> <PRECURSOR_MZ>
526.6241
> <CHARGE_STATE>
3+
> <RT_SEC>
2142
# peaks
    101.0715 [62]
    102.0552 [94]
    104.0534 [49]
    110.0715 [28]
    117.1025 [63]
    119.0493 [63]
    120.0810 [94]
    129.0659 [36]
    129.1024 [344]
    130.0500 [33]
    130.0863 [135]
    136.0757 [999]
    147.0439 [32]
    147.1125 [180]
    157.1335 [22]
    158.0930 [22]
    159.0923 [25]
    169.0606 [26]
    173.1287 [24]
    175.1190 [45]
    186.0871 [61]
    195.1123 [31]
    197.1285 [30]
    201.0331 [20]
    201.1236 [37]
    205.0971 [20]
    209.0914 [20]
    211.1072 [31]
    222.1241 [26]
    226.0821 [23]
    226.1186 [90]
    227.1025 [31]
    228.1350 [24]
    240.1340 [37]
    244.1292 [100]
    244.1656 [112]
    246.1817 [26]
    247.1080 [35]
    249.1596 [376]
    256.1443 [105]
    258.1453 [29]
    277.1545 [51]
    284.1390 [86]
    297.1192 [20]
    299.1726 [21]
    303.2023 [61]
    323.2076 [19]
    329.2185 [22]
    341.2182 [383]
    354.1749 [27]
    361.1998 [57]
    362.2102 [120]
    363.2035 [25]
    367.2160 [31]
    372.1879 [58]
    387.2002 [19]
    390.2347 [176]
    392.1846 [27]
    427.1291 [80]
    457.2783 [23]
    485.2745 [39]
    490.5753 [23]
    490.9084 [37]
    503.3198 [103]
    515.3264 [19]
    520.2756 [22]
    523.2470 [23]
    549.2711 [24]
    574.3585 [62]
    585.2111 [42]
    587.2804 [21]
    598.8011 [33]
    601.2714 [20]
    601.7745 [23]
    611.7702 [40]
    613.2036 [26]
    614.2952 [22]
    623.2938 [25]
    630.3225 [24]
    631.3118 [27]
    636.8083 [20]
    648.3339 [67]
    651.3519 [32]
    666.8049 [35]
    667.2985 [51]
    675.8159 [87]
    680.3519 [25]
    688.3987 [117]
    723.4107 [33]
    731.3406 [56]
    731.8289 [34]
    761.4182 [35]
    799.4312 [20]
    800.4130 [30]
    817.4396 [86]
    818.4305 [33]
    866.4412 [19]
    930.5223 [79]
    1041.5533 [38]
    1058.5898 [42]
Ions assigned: y1 at 147.1125; y2 at 246.1817; y3 at 303.2023; y4 at 390.2347; y5 at 503.3198; y6 at 574.3585; y7 at 688.3987; y8 at 817.4396; y9 at 930.5223; y10 at 1058.5898; y12(2+) at 651.3519; b2 at 277.1545; b3 at 392.1846; b4 at 520.2756; b5 at 648.3339; b6 at 761.4182; y1-H2O at 129.1024; y1-NH3 at 130.0863; y8-H2O at 799.4312; y8-NH3 at 800.4130; y10-NH3 at 1041.5533; b5-H2O at 630.3225; b5-NH3 at 631.3118; a2 at 249.1596; int. NA-CO at 158.0930; int. IS-CO at 173.1287; int. NA at 186.0871; int. IS at 201.1236; int. ISG-H2O at 240.1340; int. DK at 244.1292; int. ISG at 258.1453; int. NAI at 299.1726; int. DKQ at 372.1879; int. LDKQ at 485.2745; imm. Q at 101.0715; imm. E at 102.0552; imm. Y at 136.0757
Candidate sequences:
1. YLDKQIENAISGVK - confident
Monoisotopic mass: 1576.8461 Da | Intensity explained: 57% | Order taken from the database: Y1-L2

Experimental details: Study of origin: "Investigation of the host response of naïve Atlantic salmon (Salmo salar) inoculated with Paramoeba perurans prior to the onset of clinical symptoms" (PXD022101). The sample is from Salmo salar. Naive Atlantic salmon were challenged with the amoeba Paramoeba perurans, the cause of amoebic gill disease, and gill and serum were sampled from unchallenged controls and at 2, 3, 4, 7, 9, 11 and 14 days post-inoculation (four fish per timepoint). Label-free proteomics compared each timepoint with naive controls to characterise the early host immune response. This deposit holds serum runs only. Digest: trypsin. Instrument: Q Exactive; fragmentation: HCD.